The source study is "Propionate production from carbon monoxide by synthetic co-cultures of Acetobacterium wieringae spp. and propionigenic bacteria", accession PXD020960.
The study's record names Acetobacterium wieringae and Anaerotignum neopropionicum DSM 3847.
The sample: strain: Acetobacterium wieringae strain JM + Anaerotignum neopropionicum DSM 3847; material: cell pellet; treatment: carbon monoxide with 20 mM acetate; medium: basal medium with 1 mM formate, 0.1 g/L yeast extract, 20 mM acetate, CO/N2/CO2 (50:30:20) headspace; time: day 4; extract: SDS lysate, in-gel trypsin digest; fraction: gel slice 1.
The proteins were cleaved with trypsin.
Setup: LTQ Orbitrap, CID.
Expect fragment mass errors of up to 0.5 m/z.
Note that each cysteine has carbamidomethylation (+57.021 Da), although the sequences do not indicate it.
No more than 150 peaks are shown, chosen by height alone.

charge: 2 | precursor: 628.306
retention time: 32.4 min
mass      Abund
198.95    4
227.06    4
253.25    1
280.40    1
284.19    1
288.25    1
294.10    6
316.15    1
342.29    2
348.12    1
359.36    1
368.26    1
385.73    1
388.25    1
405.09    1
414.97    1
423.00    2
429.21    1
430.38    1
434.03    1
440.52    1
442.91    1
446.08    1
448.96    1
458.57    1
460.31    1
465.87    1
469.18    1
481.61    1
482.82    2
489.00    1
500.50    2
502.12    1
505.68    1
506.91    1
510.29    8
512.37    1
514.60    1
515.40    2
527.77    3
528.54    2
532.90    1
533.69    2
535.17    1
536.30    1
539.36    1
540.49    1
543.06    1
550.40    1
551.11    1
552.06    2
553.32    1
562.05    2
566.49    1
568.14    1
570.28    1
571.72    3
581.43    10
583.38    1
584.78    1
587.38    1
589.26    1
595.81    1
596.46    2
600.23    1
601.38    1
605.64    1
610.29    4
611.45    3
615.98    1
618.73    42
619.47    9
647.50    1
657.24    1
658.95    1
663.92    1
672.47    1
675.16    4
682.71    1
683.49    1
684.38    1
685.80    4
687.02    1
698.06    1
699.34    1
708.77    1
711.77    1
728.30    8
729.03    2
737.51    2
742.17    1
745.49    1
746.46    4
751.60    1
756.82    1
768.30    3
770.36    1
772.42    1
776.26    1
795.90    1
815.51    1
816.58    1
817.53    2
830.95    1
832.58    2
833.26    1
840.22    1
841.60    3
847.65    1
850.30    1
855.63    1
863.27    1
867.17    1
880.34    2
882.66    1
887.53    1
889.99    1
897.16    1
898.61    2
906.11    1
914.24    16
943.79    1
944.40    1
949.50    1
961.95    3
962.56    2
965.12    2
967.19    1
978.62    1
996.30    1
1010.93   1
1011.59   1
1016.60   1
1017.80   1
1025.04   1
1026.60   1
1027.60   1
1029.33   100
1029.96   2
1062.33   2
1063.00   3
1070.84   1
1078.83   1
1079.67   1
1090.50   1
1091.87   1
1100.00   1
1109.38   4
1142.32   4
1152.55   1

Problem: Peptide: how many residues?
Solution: A total of 10 residues.

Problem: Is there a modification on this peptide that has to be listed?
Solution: Reportable modification: yes; oxidation on M5.

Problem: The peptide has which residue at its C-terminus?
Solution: K (lysine).

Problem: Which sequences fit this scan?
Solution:
1) IIDWM(+15.99)ASEFK (99%)

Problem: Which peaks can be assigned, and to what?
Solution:
- 294.10: y2+ +FK
- 581.43: y5+ +ASE
- 728.30: y6+ +M(+15.99)
- 914.24: y7+ +W
- 1029.33: y8+ +D
- 515.40: y8++
- 1142.32: y9+ +I
- 571.72: y9++
- 227.06: b2+ +II
- 675.16: b5+ +DWM(+15.99)
- 746.46: b6+ +A
- 962.56: b8+ +SE
- 1109.38: b9+ +F
- 198.95: a2+
- 510.29: y4+ or b4-H2O+
- 619.47: precursor-H2O++